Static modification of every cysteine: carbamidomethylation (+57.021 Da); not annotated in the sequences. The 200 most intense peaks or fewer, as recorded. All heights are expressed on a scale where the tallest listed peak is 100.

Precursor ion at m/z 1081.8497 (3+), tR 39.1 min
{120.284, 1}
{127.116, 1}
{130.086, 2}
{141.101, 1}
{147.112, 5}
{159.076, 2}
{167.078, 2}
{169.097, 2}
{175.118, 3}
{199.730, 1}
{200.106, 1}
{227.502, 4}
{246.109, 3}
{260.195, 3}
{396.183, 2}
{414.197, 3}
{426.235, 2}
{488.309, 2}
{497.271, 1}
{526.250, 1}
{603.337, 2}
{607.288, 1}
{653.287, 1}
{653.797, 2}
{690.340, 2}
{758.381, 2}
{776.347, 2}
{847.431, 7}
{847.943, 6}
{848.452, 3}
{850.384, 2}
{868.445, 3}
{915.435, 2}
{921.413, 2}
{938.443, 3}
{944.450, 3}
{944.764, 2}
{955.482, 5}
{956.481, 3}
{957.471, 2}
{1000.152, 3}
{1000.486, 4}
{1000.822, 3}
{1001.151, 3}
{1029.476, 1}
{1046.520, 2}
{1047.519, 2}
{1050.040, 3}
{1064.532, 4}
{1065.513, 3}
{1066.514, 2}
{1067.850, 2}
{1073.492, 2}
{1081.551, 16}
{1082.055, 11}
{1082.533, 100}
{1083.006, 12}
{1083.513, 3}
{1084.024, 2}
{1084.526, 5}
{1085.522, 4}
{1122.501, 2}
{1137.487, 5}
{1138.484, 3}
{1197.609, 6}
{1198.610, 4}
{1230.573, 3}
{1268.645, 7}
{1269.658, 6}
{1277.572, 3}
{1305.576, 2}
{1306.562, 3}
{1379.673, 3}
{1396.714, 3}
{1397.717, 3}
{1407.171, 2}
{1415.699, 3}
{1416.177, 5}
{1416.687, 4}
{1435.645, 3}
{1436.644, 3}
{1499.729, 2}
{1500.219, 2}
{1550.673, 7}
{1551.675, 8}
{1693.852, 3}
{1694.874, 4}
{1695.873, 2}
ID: TGSPAPSADHVQEASDPSLQALESHQDDILK
Assignment confidence: firm, 99%
Formula: C136H215N39O53 | Error: -1.7 ppm | Intensity explained: 38% | Cleavages seen: 17 of 30 | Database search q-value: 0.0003 | Taxon: Bos taurus | Observed mass: 3242.527 Da | Order not shown by the fragments: T1-G2, P4-A5, P6-H10, V11-E13, A14-S15, P17-L19, H25-Q26, D28-I29
Assigned peaks: 147.11 y1+, 260.20 y2+, 488.31 y4+, 603.34 y5+, 868.45 y7+, 955.48 y8+, 1084.53 y9+, 1197.61 y10+, 1268.65 y11+, 1396.71 y12+, 1693.85 y15+, 847.43 y15++, 1415.70 y26++, 1499.73 y28++, 1000.15 y28+++, 159.08 b2+, 246.11 b3+, 414.20 b5+, 921.41 b10+, 1277.57 b13+, 1435.65 b15+, 1550.67 b16+, 130.09 y1-NH3+, 938.44 y8-NH3+, 1379.67 y12-NH3+, 690.34 y12-NH3++, 1407.17 y26-NH3++, 396.18 b5-H2O+, 915.44 b19-H2O++, 141.10 int PA-CO, 169.10 int PA, 426.24 int PSLQ, 497.27 int PSLQA, 956.48 y8+ isotope, 1000.49 y28+++ isotope, 1000.82 y28+++ 2nd isotope, 1001.15 y28+++ 3rd isotope, 1085.52 y9+ isotope, 1198.61 y10+ isotope, 1269.66 y11+ isotope, 1397.72 y12+ isotope, 1436.64 b15+ isotope, 1500.22 y28++ isotope, 1551.68 b16+ isotope

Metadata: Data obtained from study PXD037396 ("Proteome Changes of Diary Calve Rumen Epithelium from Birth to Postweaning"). The specimen is from Bos taurus. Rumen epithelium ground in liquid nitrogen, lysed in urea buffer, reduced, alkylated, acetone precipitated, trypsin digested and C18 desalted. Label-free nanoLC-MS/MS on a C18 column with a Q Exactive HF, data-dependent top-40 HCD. Sample conditions: strain: Holstein; material: rumen epithelium. Enzyme: trypsin. Tandem mass spectra were obtained on Q Exactive HF by means of HCD fragmentation.